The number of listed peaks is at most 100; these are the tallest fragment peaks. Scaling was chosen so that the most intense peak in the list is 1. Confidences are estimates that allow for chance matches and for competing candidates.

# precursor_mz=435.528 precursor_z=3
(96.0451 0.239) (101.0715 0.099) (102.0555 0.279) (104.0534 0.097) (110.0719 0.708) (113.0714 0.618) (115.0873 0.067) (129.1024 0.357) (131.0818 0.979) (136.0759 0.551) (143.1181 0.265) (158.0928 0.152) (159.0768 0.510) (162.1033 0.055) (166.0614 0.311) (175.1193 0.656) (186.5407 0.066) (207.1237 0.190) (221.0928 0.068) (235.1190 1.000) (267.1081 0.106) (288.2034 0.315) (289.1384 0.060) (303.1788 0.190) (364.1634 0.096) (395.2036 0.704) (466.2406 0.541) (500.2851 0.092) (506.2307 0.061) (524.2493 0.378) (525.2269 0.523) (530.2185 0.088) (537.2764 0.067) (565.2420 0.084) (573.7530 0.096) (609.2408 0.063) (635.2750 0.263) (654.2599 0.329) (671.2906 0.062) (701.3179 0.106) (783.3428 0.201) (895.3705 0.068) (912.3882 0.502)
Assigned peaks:
y1 +R	175.1193
y3 +GY	395.2036
y4 +E	524.2493
y6 +MQ	783.3428
y7 +E	912.3882
y8++ +H	525.2269
y9++ +P	573.7530
b2 +GT	159.0768
y1-NH3	158.0928
y4-H2O	506.2307
y5-NH3	635.2750
y9-NH3++	565.2420
a2	131.0818
internal PH-CO	207.1237
internal GY	221.0928
internal PH	235.1190
internal HE	267.1081
internal PHE	364.1634
imm(Q)	101.0715
imm(E)	102.0555
imm(M)	104.0534
imm(H)	110.0719
imm(Y)	136.0759
Putative peptide: GTPHEMQEGYR (0.99)
Mods: none
Elemental formula: C54H81N17O19S
Calculated mass: 1303.5615 Da
Bond coverage: 7 of 10
Protein match: Enoyl-CoA hydratase (Pden_3213, A1B700)
Residues: 80-90
Organism: Paracoccus denitrificans

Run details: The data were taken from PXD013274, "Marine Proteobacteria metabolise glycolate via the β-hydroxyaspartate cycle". Sample: Paracoccus denitrificans PD1222. Experimental condition: strain: PD1222; material: cells; time: mid-exponential phase; extract: SDS lysate, tryptic peptides (SP3). The enzyme used for digestion was trypsin. What were the spectra measured on? Q Exactive.